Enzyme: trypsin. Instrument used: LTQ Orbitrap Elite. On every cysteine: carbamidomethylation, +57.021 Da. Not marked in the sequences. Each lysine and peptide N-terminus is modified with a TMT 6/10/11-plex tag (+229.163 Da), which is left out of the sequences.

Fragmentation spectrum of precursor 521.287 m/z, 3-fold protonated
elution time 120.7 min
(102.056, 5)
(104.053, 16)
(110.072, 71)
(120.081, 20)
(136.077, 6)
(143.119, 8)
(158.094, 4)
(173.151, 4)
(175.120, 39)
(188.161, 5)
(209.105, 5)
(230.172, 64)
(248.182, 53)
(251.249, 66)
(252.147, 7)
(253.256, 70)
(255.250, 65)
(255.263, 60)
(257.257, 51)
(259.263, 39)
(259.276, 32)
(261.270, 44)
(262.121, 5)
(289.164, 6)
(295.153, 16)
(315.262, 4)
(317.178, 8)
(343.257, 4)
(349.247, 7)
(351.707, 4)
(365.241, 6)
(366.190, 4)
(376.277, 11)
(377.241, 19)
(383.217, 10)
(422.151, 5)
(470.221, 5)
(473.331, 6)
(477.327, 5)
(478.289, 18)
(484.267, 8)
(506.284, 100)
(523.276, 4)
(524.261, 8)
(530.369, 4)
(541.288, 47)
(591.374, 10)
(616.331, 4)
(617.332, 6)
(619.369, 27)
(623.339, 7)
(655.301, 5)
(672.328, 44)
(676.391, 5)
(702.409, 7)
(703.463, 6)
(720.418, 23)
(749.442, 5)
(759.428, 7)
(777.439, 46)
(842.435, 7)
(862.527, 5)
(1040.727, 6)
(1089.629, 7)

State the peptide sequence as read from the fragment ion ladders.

Precursor: m/z 521.287; charge: 3+; neutral mass: 1560.839 Da.

y ladder from the C-terminus, baseline water + proton = 19.018:
y1 175.120: +156.102 = R
y3 383.217: +208.097 = a gap consistent with A + H
y4 484.267: +101.050 = T
y5 541.288: +57.021 = G
y6 672.328: +131.040 = M
y8 842.435: +170.107 = a gap consistent with A + V, or G + L/I
From the end of the y ladder to the whole peptide (MH+): 719.41 = a gap, not read here

Start at 1.007 (a proton) and follow the b series from the N-terminus:
b1 377.241: +376.234 = F with the terminal +229.16
b2 506.284: +129.043 = E
b3 619.369: +113.085 = L/I
b4 720.418: +101.049 = T
b5 777.439: +57.021 = G

The complement of y 672.328 lies 113.09 from b 777.439: L/I

Sequence with mass gaps: FELTGLMGT<gap 208.097>R. L = Leu or Ile.

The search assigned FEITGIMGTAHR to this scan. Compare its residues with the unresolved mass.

208.097: AH, 208.096 by calculation
The peptide's calculated mass is 1560.829 Da.

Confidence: 99%
Peaks accounted for: 506.284 b2; 110.072 immonium H; 230.172 cleaved tag; 541.288 y5; 777.439 b5; 672.328 y6; 175.120 y1; 619.369 b3; 720.418 b4; 120.081 immonium F; 377.241 b1; 478.289 a2; 104.053 immonium M; 295.153 y2-NH3; 591.374 a3; 383.217 y3; 524.261 y5-NH3; 484.267 y4; 842.435 y8; 702.409 b4-H2O; 349.247 a1; 759.428 b5-H2O; 209.105 int(AH); 102.056 immonium E; 655.301 y6-NH3; 749.442 a5; 158.094 y1-NH3; 366.190 y3-NH3; 523.276 y5-H2O